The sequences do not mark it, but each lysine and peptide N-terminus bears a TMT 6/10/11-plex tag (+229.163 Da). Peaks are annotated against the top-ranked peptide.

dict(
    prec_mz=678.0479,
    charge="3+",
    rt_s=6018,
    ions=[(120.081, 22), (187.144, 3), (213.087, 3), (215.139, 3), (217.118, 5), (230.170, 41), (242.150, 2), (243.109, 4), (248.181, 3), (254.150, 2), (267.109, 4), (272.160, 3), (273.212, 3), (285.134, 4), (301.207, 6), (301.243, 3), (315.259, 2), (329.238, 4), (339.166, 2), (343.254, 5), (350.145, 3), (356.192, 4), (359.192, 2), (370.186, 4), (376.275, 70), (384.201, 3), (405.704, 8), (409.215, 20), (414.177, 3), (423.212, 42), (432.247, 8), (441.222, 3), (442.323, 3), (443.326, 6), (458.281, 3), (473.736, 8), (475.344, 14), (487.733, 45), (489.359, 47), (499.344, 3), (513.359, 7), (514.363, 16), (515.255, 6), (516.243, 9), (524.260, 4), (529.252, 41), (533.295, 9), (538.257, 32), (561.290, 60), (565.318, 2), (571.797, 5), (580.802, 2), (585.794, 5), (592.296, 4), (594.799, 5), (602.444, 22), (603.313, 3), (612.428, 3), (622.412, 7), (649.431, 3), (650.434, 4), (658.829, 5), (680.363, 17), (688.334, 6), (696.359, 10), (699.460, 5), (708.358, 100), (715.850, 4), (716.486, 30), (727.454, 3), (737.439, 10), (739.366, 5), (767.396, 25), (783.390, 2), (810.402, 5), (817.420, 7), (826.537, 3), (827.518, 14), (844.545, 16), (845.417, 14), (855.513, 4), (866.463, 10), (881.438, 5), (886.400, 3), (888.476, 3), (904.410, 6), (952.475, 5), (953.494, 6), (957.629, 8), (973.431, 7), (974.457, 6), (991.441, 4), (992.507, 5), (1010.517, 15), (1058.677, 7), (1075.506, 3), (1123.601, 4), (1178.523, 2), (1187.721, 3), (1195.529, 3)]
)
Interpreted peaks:
m/z 708.358: b4
m/z 376.275: y1
m/z 561.290: b3
m/z 489.359: y2
m/z 487.733: b6++
m/z 423.212: b5++
m/z 230.170: cleaved tag
m/z 529.252: b7-H2O++
m/z 538.257: b7++
m/z 716.486: y4
m/z 602.444: y3
m/z 120.081: imm(F)
m/z 680.363: a4
m/z 844.545: y5
m/z 845.417: b5
m/z 827.518: y5-NH3
m/z 866.463: y12++
m/z 533.295: a3
m/z 432.247: b2
m/z 957.629: y6
m/z 817.420: a5
m/z 1058.677: y7
m/z 301.207: b1
m/z 974.457: b6
m/z 594.799: b8++
m/z 585.794: b8-H2O++
m/z 699.460: y4-NH3
m/z 658.829: b9++
m/z 267.109: internal-HE
m/z 356.192: internal-LQN
m/z 715.850: b10++
m/z 285.134: internal-FH
m/z 243.109: internal-QN
m/z 215.139: internal-TL
m/z 1075.506: b7
m/z 187.144: internal-TL-CO
m/z 414.177: internal-EFH
m/z 273.212: a1
m/z 1187.721: y8
m/z 242.150: internal-LQ
Ranking:
#1 AMEFHETLQNLLK: 0.99
Mods: only the fixed ones
Formula: C86[13C]8H152N20[15N]2O25S
Precursor error: -0.5 ppm
Matched intensity: 69%
Cleavages seen: 12 of 12
Observed mass: 2031.122 Da
Stretches of unproven order: none

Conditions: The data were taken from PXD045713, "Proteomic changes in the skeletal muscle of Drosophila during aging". The sample was sourced from Drosophila melanogaster. Sample conditions: run type: fraction series; strain: w1118; material: thorax (skeletal muscle), male; mixed conditions: age 1 week and 8 weeks; fraction: 7. Proteins were digested with trypsin. Note that the data were acquired on Orbitrap Fusion with HCD fragmentation.